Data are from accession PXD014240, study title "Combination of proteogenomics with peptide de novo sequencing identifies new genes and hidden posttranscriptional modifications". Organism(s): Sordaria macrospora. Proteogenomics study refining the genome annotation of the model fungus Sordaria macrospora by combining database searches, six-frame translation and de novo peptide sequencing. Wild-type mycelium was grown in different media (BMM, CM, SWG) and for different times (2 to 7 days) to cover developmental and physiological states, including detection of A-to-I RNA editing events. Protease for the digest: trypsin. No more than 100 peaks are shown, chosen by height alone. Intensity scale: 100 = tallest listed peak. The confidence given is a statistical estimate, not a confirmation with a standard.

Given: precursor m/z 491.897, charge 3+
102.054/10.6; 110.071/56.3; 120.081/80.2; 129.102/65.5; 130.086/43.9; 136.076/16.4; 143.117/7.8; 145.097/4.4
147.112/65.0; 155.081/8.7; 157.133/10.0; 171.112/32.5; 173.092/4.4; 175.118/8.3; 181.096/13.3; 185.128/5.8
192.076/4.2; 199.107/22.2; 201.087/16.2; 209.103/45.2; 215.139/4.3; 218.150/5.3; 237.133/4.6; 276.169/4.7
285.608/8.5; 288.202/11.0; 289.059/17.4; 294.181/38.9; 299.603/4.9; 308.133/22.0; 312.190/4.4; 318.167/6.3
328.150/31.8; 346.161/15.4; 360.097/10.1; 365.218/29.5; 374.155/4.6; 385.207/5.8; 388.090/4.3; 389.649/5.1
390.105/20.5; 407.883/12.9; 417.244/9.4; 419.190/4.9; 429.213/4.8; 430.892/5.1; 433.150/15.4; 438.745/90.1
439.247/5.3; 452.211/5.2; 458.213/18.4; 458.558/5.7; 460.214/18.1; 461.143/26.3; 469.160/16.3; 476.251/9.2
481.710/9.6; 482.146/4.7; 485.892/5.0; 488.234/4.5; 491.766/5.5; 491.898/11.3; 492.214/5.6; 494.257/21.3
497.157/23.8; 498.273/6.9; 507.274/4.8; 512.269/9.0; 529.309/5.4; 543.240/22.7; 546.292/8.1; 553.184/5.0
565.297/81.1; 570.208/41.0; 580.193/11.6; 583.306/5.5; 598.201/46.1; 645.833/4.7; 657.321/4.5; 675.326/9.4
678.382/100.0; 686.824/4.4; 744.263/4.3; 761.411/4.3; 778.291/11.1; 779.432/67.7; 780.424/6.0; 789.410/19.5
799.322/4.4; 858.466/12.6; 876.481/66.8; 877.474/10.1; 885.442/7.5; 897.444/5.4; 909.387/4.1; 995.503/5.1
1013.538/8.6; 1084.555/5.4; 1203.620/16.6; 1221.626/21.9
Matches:
1. TC[Trioxidation]HAHPTLAEAFK (confidence 90%)
Modified residues: trioxidation on C2 | Explained intensity: 80% | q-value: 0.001 | Observed mass: 1472.669 Da | Residues whose order the peaks leave open: none
Peak assignments:
ion	m/z
Imm-E	102.054
Imm-H	110.071
Imm-F	120.081
y(1)-H2O	129.102
y(1)-NH3	130.086
y(1)	147.112
LA-CO internal	157.133
PT-CO internal	171.112
AE-CO internal	173.092
PT-H2O internal	181.096
LA internal	185.128
PT internal	199.107
AE internal	201.087
HA internal	209.103
TL internal	215.139
y(2)-H2O	276.169
C[Trioxidation]H internal	289.059
y(2)	294.181
b(5)++	299.603
PTL internal	312.190
HAH internal	346.161
C[Trioxidation]HA internal	360.097
y(3)	365.218
LAEA internal	385.207
b(7)-H2O++	389.649
b(3)	390.105
y(11)+++	407.883
AEAF internal	419.190
a(4)	433.150
y(8)++	438.745
y(8)++ 13C	439.247
y(12)+++	458.213
b(4)	461.143
y(4)-H2O	476.251
b(9)-H2O++	481.710
precursor-H2O+++	485.892
precursor+++	491.898
y(4)	494.257
C[Trioxidation]HAH internal	497.157
y(9)-H2O++	498.273
y(9)++	507.274
PTLAE internal	512.269
y(5)	565.297
a(5)	570.208
b(5)-H2O	580.193
PTLAEA internal	583.306
b(5)	598.201
y(6)	678.382
y(12)++	686.824
y(7)-H2O	761.411
b(7)-H2O	778.291
y(7)	779.432
y(8)-H2O	858.466
y(8)	876.481
b(8)	909.387
y(9)	1013.538
y(11)-H2O	1203.620
y(11)	1221.626